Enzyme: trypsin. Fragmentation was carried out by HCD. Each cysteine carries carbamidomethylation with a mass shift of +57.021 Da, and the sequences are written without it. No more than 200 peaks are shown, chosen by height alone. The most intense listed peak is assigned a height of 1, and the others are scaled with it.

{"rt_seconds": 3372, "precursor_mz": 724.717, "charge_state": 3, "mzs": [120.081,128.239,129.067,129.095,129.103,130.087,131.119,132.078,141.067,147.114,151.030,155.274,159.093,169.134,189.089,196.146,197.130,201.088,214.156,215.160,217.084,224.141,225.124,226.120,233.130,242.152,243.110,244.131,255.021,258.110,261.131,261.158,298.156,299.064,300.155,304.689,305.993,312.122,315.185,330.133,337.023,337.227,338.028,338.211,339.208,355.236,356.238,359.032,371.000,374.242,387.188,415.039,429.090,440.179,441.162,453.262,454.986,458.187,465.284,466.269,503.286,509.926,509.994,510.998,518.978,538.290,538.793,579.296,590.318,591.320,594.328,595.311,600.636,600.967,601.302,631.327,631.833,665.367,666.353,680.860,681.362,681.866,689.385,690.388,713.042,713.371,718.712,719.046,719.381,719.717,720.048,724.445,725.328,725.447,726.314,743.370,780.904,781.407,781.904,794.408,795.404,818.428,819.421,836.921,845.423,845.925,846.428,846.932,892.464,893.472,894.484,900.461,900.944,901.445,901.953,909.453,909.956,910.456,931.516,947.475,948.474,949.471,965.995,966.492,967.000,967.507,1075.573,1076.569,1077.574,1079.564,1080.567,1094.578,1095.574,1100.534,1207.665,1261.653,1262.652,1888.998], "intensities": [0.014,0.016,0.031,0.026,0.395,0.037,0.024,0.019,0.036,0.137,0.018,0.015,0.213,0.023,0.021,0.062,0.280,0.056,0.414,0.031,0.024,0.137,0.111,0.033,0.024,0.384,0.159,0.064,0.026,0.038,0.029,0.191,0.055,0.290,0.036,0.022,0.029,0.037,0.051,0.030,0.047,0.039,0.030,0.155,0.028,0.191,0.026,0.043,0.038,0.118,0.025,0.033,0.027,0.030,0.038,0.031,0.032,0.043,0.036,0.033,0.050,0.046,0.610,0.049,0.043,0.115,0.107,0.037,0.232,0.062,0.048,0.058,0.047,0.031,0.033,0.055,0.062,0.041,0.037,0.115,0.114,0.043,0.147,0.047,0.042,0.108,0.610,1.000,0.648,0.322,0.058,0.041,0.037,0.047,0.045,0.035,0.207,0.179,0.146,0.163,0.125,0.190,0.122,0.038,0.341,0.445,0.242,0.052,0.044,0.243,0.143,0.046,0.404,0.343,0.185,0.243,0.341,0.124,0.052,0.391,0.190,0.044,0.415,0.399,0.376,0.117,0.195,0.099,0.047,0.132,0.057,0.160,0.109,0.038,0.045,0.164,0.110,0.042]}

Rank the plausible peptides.
QLLQEAEVWKEQ(+0.98)VSELNK
Estimated confidence: 99%

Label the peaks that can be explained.
129.103: y1-H2O+
130.087: y1-NH3+
147.114: y1+
159.093: imm W
189.089: internal SE-CO
201.088: internal EA
214.156: a2+
215.160: a2+ 13C
217.084: internal SE
224.141: b2-H2O+
225.124: b2-NH3+
242.152: b2+
244.131: y2-NH3+
258.110: internal QE
261.158: y2+
300.155: internal AEV
312.122: internal EAE-H2O
315.185: internal WK
330.133: internal EAE
337.227: b3-H2O+
338.211: b3-NH3+
355.236: b3+
356.238: b3+ 13C
374.242: y3+
387.188: internal KEQ(+0.98)
465.284: b4-H2O+
466.269: b4-NH3+
503.286: y4+
538.290: y9++
538.793: y9++ 13C
590.318: y5+
591.320: y5+ 13C
594.328: b5-H2O+
595.311: b5-NH3+
631.327: y10++
631.833: y10++ 13C
665.367: b6-H2O+
666.353: b6-NH3+
680.860: y11++
681.362: y11++ 13C
681.866: y11++ 13C2
689.385: y6+
690.388: y6+ 13C
718.712: parent-H2O+++
719.046: parent-NH3+++
719.381: parent-NH3+++ 13C
719.717: parent-NH3+++ 13C2
720.048: parent-NH3+++ 13C3
780.904: y13++
781.407: y13++ 13C
781.904: y13++ 13C2
794.408: b7-H2O+
818.428: y7+
836.921: y14-NH3++
845.423: y14++
845.925: y14++ 13C
846.428: y14++ 13C2
846.932: y14++ 13C3
893.472: b8-H2O+
900.461: y15-H2O++
900.944: y15-NH3++
901.445: y15-NH3++ 13C
901.953: y15-NH3++ 13C2
909.453: y15++
909.956: y15++ 13C
910.456: y15++ 13C2
947.475: y8+
948.474: y8+ 13C
949.471: y8+ 13C2
965.995: y16++
966.492: y16++ 13C
967.000: y16++ 13C2
967.507: y16++ 13C3
1075.573: y9+
1076.569: y9+ 13C
1077.574: y9+ 13C2
1079.564: b9-H2O+
1080.567: b9-H2O+ 13C
1207.665: b10-H2O+
1261.653: y10+
1262.652: y10+ 13C